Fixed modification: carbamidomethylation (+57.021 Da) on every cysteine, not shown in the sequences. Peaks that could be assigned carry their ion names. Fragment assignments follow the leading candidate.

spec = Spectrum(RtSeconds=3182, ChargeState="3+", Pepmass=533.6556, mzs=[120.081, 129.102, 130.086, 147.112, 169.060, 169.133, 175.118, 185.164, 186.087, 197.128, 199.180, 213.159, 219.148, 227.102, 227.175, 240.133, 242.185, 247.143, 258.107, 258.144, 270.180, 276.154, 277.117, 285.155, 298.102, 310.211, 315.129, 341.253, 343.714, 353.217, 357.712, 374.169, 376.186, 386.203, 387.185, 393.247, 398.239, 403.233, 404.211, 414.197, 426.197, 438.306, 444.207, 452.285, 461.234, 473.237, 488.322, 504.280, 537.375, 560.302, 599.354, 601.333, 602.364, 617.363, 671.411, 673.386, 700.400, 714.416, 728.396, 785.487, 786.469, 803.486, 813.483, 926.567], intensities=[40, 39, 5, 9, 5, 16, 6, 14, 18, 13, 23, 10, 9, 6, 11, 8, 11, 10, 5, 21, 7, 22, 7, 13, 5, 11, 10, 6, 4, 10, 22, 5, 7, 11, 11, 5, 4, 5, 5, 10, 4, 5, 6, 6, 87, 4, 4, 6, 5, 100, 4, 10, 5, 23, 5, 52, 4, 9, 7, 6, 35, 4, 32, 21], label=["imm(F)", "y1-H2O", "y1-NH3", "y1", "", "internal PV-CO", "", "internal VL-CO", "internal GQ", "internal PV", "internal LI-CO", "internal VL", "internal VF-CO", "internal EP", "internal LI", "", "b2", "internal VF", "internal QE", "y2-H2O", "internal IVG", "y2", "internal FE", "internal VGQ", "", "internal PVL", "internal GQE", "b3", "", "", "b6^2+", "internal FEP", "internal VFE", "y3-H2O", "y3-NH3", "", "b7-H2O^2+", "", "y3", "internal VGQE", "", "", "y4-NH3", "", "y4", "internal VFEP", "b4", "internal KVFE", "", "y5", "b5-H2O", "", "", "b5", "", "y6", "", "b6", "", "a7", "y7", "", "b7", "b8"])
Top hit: LKVFEPVLIVGQEK, probability 0.99
Modified residues: none | Formula: C76H127N17O20 | Precursor mass error: +0.4 ppm | Cleavages seen: 12 of 13 | Source protein: 40S ribosomal protein S16 (PHATRDRAFT_17519, B7FPK3) | Position in protein: 46-59 | Taxon: Phaeodactylum tricornutum | Neutral mass: 1597.945 Da | Stretches of unproven order: L1-K2

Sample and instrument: The origin of the sample is Phaeodactylum tricornutum. Recorded for this sample: material: cells. Cleaved with trypsin. These spectra were measured on Q Exactive Plus.